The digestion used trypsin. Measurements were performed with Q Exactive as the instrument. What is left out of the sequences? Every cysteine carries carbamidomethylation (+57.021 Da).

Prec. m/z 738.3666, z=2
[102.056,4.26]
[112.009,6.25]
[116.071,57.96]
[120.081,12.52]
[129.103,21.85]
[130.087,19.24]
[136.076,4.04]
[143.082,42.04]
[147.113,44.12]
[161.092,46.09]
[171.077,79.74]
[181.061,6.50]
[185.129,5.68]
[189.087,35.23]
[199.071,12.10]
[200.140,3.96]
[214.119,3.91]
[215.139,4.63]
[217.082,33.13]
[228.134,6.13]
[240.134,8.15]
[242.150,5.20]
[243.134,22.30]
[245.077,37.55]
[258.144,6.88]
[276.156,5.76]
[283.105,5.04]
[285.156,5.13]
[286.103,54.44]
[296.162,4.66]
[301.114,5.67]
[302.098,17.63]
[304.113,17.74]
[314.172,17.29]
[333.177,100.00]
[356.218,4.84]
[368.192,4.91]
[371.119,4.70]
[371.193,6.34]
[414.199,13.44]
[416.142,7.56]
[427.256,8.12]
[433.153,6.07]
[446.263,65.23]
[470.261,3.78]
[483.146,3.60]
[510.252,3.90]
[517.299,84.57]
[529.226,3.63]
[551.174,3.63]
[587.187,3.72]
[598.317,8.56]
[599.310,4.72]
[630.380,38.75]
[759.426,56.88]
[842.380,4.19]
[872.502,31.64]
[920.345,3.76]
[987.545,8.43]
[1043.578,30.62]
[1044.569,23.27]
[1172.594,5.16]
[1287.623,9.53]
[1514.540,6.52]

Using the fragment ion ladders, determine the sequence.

For precursor m/z 738.3666 and charge 2+: neutral mass 1474.719 Da.

Reading the y ions from the C-terminus, with water plus a proton (19.018) as the start:
y1 147.113: +128.095 = K
y2 276.156: +129.043 = E
y3 333.177: +57.021 = G
y4 446.263: +113.086 = L/I
y5 517.299: +71.036 = A
y6 630.380: +113.081 = L/I
y7 759.426: +129.046 = E
y8 872.502: +113.076 = L/I
y10 1043.578: +171.076 = a gap that may be G + N (this step gives no order)
How far from the last y ion to MH+? 432.15 = an unread stretch

b ions read from the N-terminal end; the starting point is a proton (1.007):
b2 189.087: +188.080 = a gap that may be G + M, or S + T (this step gives no order)
b3 304.113: +115.026 = D
b4 433.153: +129.040 = E

What the steps support is <188.080>DE<171.076>LELALGEK; they leave the rest open. L = Leu or Ile.

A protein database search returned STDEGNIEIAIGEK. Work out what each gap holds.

188.080 Da is ST, whose residues add up to 188.080.
171.076 Da is GN, whose residues add up to 171.064.
The whole peptide comes to 1474.715 Da, against 1474.719 measured.

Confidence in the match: 0.99
Annotation: 102.056 (immonium E), 129.103 (y1-H2O+), 130.087 (y1-NH3+), 147.113 (y1+), 161.092 (a2+), 171.077 (b2-H2O+), 185.129 (int. IA), 189.087 (b2+), 199.071 (int. TD-H2O), 200.140 (int. NI-CO), 215.139 (int. IE-CO), 217.082 (int. TD), 228.134 (int. NI), 242.150 (int. AIG), 243.134 (int. IE), 245.077 (int. DE), 258.144 (y2-H2O+), 276.156 (y2+), 283.105 (int. EGN-H2O), 285.156 (int. GNI), 286.103 (b3-H2O+), 296.162 (int. EIA-H2O), 301.114 (int. EGN), 302.098 (int. DEG), 304.113 (b3+), 314.172 (int. EIA), 333.177 (y3+), 356.218 (int. IEI), 371.193 (int. AIGE), 414.199 (int. EGNI), 416.142 (int. DEGN), 427.256 (int. IEIA), 433.153 (b4+), 446.263 (y4+), 470.261 (int. NIEI), 517.299 (y5+), 587.187 (b6-NH3+), 630.380 (y6+), 759.426 (y7+), 872.502 (y8+), 1043.578 (y10+), 1287.623 (y12+)